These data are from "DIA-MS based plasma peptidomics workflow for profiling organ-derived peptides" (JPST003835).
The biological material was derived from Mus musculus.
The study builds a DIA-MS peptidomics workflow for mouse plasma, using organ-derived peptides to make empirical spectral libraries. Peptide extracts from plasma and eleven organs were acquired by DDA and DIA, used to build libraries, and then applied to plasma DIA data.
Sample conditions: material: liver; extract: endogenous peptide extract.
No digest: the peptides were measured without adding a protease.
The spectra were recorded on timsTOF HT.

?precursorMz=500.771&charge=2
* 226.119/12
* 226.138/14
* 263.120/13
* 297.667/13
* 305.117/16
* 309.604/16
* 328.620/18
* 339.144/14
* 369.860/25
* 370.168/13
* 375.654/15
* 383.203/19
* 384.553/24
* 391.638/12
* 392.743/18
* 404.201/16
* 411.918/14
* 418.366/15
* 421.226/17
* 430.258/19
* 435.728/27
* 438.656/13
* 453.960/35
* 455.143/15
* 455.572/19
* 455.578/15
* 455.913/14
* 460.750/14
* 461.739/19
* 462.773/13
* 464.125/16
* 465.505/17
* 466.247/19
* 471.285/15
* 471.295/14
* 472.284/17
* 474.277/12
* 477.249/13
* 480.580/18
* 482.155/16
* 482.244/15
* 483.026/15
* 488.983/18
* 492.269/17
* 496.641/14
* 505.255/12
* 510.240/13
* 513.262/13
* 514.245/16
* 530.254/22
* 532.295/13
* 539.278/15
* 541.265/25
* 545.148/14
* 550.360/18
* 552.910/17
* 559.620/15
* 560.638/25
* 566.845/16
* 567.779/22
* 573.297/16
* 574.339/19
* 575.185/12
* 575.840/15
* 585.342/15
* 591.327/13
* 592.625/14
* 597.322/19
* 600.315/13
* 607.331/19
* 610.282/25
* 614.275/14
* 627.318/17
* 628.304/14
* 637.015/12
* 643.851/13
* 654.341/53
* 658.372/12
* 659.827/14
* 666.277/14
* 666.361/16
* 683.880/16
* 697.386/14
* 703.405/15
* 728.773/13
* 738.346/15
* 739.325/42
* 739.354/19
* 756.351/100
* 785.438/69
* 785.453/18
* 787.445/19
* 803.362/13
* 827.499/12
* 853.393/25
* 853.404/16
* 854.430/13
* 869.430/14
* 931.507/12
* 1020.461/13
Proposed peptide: TNGKEPELL (99%)
Theoretical neutral mass: 999.5237 Da; Bonds covered: 6 of 8; From protein: Large ribosomal subunit protein eL21 (Rpl21, O09167); Position in protein: 143-151
Labelled peaks:
471.29	y4
600.32	y5
785.44	y7
530.25	b5
627.32	b6
756.35	b7
869.43	b8
383.20	b4-H2O
610.28	b6-NH3
738.35	b7-H2O
739.33	b7-NH3
370.17	b7-NH3^2